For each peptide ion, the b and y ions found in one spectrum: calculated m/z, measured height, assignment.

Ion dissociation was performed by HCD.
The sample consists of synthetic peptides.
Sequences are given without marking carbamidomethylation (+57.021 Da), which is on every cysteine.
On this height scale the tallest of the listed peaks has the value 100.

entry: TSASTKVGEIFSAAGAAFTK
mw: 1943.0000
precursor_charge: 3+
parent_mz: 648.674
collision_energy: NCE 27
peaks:
	mz:147.113 | height:3 | ann:y1
	mz:189.087 | height:29 | ann:b2
	mz:248.160 | height:9 | ann:y2
	mz:260.124 | height:3 | ann:b3
	mz:333.184 | height:2 | ann:y7 2+
	mz:347.156 | height:2 | ann:b4
	mz:395.229 | height:12 | ann:y3
	mz:412.219 | height:2 | ann:y9 2+
	mz:431.219 | height:7 | ann:b9 2+
	mz:448.204 | height:1 | ann:b5
	mz:466.266 | height:11 | ann:y4
	mz:485.753 | height:11 | ann:y10 2+
	mz:487.761 | height:13 | ann:b10 2+
	mz:537.303 | height:11 | ann:y5
	mz:561.295 | height:11 | ann:b11 2+
	mz:576.299 | height:7 | ann:b6
	mz:594.325 | height:92 | ann:y6
	mz:604.812 | height:15 | ann:b12 2+
	mz:640.330 | height:2 | ann:b13 2+
	mz:665.362 | height:89 | ann:y7
	mz:675.367 | height:3 | ann:b7
	mz:675.849 | height:4 | ann:b14 2+
	mz:704.359 | height:3 | ann:b15 2+
	mz:736.399 | height:62 | ann:y8
	mz:748.909 | height:5 | ann:y15 2+
	mz:799.433 | height:9 | ann:y16 2+
	mz:823.431 | height:100 | ann:y9
	mz:842.949 | height:28 | ann:y17 2+
	mz:861.431 | height:43 | ann:b9
	mz:878.467 | height:68 | ann:y18 2+
	mz:921.983 | height:20 | ann:y19 2+
	mz:970.499 | height:34 | ann:y10
	mz:974.515 | height:55 | ann:b10
	mz:1083.583 | height:5 | ann:y11
	mz:1121.584 | height:8 | ann:b11
	mz:1269.647 | height:8 | ann:y13
	mz:1368.716 | height:4 | ann:y14
$$$$

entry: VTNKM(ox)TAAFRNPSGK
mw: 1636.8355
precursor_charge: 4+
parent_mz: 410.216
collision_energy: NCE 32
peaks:
	mz:147.113 | height:48 | ann:y1
	mz:201.123 | height:31 | ann:b2
	mz:204.134 | height:64 | ann:y2
	mz:291.166 | height:12 | ann:y3
	mz:388.219 | height:30 | ann:y4
	mz:403.219 | height:24 | ann:y7 2+
	mz:438.738 | height:100 | ann:y8 2+
	mz:441.899 | height:10 | ann:y12 3+
	mz:474.257 | height:79 | ann:y9 2+
	mz:479.914 | height:18 | ann:y13 3+
	mz:502.262 | height:20 | ann:y5
	mz:513.596 | height:26 | ann:y14 3+
	mz:524.780 | height:69 | ann:y10 2+
	mz:590.297 | height:7 | ann:b5
	mz:598.298 | height:51 | ann:y11 2+
	mz:658.363 | height:14 | ann:y6
	mz:662.346 | height:22 | ann:y12 2+
	mz:674.346 | height:6 | ann:b12 2+
	mz:719.367 | height:7 | ann:y13 2+
	mz:805.432 | height:29 | ann:y7
	mz:876.469 | height:41 | ann:y8
	mz:947.506 | height:21 | ann:y9
	mz:1048.553 | height:19 | ann:y10
$$$$

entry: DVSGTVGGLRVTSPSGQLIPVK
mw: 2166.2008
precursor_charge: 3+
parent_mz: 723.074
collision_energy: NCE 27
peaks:
	mz:147.113 | height:7 | ann:y1
	mz:215.103 | height:40 | ann:b2
	mz:302.135 | height:9 | ann:b3
	mz:343.234 | height:43 | ann:y3
	mz:359.156 | height:3 | ann:b4
	mz:456.318 | height:5 | ann:y4
	mz:460.204 | height:7 | ann:b5
	mz:469.787 | height:13 | ann:y9 2+
	mz:471.754 | height:1 | ann:b10 2+
	mz:559.272 | height:3 | ann:b6
	mz:569.402 | height:2 | ann:y5
	mz:571.812 | height:3 | ann:b12 2+
	mz:616.294 | height:2 | ann:b7
	mz:691.412 | height:5 | ann:y13 2+
	mz:754.482 | height:2 | ann:y7
	mz:776.464 | height:12 | ann:y15 2+
	mz:804.975 | height:75 | ann:y16 2+
	mz:841.514 | height:2 | ann:y8
	mz:854.509 | height:30 | ann:y17 2+
	mz:856.452 | height:2 | ann:b18 2+
	mz:905.033 | height:15 | ann:y18 2+
	mz:933.544 | height:29 | ann:y19 2+
	mz:938.567 | height:11 | ann:y9
	mz:942.500 | height:2 | ann:b10
	mz:977.060 | height:100 | ann:y20 2+
	mz:1025.599 | height:4 | ann:y10
	mz:1142.616 | height:7 | ann:b12
	mz:1229.648 | height:2 | ann:b13
$$$$

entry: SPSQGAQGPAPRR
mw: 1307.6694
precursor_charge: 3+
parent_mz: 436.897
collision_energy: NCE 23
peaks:
	mz:175.119 | height:1 | ann:y1
	mz:185.092 | height:19 | ann:b2
	mz:272.124 | height:11 | ann:b3
	mz:327.196 | height:3 | ann:y6 2+
	mz:391.225 | height:3 | ann:y7 2+
	mz:400.183 | height:12 | ann:b4
	mz:426.744 | height:6 | ann:y8 2+
	mz:455.254 | height:100 | ann:y9 2+
	mz:519.284 | height:41 | ann:y10 2+
	mz:562.800 | height:84 | ann:y11 2+
	mz:567.786 | height:3 | ann:b12 2+
	mz:611.326 | height:5 | ann:y12 2+
$$$$

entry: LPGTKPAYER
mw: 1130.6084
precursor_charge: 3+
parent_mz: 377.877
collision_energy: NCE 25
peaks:
	mz:175.119 | height:3 | ann:y1
	mz:211.144 | height:2 | ann:b2
	mz:234.116 | height:1 | ann:y3 2+
	mz:304.162 | height:1 | ann:y2
	mz:318.161 | height:6 | ann:y5 2+
	mz:333.203 | height:1 | ann:b7 2+
	mz:369.213 | height:1 | ann:b4
	mz:382.208 | height:4 | ann:y6 2+
	mz:432.732 | height:2 | ann:y7 2+
	mz:461.243 | height:37 | ann:y8 2+
	mz:467.225 | height:6 | ann:y3
	mz:479.256 | height:1 | ann:b9 2+
	mz:497.308 | height:1 | ann:b5
	mz:509.769 | height:100 | ann:y9 2+
	mz:538.262 | height:4 | ann:y4
	mz:635.315 | height:45 | ann:y5
	mz:763.410 | height:3 | ann:y6
	mz:864.457 | height:2 | ann:y7
	mz:921.479 | height:3 | ann:y8
$$$$

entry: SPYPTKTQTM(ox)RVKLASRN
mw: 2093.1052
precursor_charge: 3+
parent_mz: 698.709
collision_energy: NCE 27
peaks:
	mz:185.092 | height:25 | ann:b2
	mz:348.155 | height:27 | ann:b3
	mz:445.208 | height:2 | ann:b4
	mz:660.364 | height:5 | ann:y11 2+
	mz:674.351 | height:3 | ann:b6
	mz:710.888 | height:14 | ann:y12 2+
	mz:774.936 | height:6 | ann:y13 2+
	mz:825.459 | height:9 | ann:y14 2+
	mz:873.986 | height:100 | ann:y15 2+
	mz:955.517 | height:18 | ann:y16 2+
$$$$

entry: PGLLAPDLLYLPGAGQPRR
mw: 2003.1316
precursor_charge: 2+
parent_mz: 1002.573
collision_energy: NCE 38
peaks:
	mz:155.081 | height:50 | ann:b2
	mz:175.119 | height:23 | ann:y1
	mz:268.166 | height:100 | ann:b3
	mz:381.250 | height:34 | ann:b4
	mz:428.273 | height:5 | ann:y3
	mz:452.287 | height:28 | ann:b5
	mz:549.340 | height:1 | ann:b6
	mz:556.331 | height:1 | ann:y4
	mz:557.809 | height:5 | ann:y10 2+
	mz:613.353 | height:1 | ann:y5
	mz:614.352 | height:3 | ann:y11 2+
	mz:664.366 | height:21 | ann:b7
	mz:670.893 | height:65 | ann:y12 2+
	mz:684.390 | height:1 | ann:y6
	mz:741.411 | height:4 | ann:y7
	mz:776.933 | height:22 | ann:y14 2+
	mz:777.451 | height:20 | ann:b8
	mz:812.452 | height:12 | ann:y15 2+
	mz:838.464 | height:34 | ann:y8
	mz:868.994 | height:6 | ann:y16 2+
	mz:890.535 | height:3 | ann:b9
	mz:925.536 | height:4 | ann:y17 2+
	mz:951.548 | height:9 | ann:y9
	mz:954.047 | height:4 | ann:y18 2+
	mz:1053.598 | height:6 | ann:b10
	mz:1114.612 | height:12 | ann:y10
	mz:1166.682 | height:6 | ann:b11
	mz:1227.696 | height:5 | ann:y11
	mz:1340.780 | height:12 | ann:y12
	mz:1455.807 | height:1 | ann:y13
	mz:1552.859 | height:15 | ann:y14
	mz:1623.897 | height:3 | ann:y15
$$$$